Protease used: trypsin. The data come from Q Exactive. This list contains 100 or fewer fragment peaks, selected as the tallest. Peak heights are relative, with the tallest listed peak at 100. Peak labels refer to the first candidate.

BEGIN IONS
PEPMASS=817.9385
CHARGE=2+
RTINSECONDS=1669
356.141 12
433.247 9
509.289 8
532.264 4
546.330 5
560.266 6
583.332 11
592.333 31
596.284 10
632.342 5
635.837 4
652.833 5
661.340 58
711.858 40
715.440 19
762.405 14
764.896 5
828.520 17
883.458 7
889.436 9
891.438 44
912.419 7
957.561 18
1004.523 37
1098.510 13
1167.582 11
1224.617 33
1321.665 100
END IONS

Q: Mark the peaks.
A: 433.25 is y4; 546.33 is y5 +L; 762.41 is y7 +SE; 891.44 is y8 +E; 1004.52 is y9 +I; 1167.58 is y10 +Y; 1224.62 is y11 +G; 1321.67 is y12 +P; 661.34 is y12++; 711.86 is y13++ +T; 652.83 is y12-NH3++

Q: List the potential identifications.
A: IVTPGYIESELTQGK [99%]

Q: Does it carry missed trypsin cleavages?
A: Zero missed sites.

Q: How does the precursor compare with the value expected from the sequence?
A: Theoretical m/z 817.9354; mass error +3.8 ppm.

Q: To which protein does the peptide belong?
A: 11-beta-hydroxysteroid dehydrogenase 1A (HSD1, P0DKC5), residues 223 to 237; number of other genes with the same peptide: 1.

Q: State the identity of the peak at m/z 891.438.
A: The m/z 891.438 peak is y8, meaning the last 8 residues (ESELTQGK), charge 1+.